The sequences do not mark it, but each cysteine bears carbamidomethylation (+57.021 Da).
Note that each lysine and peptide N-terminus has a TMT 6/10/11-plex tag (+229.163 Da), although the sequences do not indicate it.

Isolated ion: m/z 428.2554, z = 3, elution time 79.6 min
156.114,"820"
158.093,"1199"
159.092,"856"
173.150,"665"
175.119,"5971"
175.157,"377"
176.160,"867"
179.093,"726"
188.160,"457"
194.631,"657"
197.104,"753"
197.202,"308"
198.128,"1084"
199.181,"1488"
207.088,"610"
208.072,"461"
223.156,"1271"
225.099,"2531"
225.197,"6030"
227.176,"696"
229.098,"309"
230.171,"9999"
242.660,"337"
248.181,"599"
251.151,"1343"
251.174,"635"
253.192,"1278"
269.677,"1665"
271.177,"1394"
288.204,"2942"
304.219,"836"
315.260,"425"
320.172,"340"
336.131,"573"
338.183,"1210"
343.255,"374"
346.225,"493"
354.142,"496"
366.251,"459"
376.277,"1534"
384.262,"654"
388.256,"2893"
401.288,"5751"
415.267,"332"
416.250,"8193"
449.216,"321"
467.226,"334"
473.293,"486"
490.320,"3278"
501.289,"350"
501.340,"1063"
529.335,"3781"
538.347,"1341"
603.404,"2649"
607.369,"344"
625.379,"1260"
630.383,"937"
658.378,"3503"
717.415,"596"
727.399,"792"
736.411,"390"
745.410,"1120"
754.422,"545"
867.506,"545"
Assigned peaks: y1-NH3 at 158.093; imm. W at 159.092; y1 at 175.119; int SH-CO at 197.104; int LL-CO at 199.181; int SH-H2O at 207.088; int HL-CO at 223.156; int SH at 225.099; int LL at 227.176; tag ion at 230.171; int HL at 251.151; y4++ at 269.677; y2-NH3 at 271.177; y2 at 288.204; int SHL-H2O at 320.172; int ESH-H2O at 336.131; int SHL at 338.183; int ESH at 354.142; y3-NH3 at 384.262; a1 at 388.256; y3 at 401.288; b1 at 416.250; int LESH at 467.226; a2 at 501.340; b2 at 529.335; y4 at 538.347; y5-H2O at 607.369; y5 at 625.379; a3 at 630.383; b3 at 658.378; a4 at 717.415; b4-H2O at 727.399; y6-H2O at 736.411; b4 at 745.410; y6 at 754.422; y7 at 867.506
Likeliest peptide: WLESHLLR (prob. 99%)
Mods: only the fixed ones | Molecular formula: C57[13C]4H96N15[15N]O14 | Calculated mass: 1281.7396 Da | Precursor mass error: +3.7 ppm | Explained intensity: 72% | From protein: Coiled-coil domain-containing protein 136 (Ccdc136, Q3TVA9) | Protein positions: 266-273 | Species: Mus musculus | Observed mass: 1281.744 Da | Residues the ladder does not order: none

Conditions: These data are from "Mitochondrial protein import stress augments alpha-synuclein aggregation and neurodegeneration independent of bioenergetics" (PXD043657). The sample material stems from Mus musculus. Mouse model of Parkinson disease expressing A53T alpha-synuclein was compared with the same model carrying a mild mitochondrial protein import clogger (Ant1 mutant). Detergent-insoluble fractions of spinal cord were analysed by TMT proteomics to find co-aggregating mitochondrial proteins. Experimental condition: material: spinal cord, Triton X-100 insoluble fraction; extract: 0.5% Triton X-100 insoluble fraction. Digestion enzyme: trypsin. Note that the instrument was Orbitrap Fusion Lumos.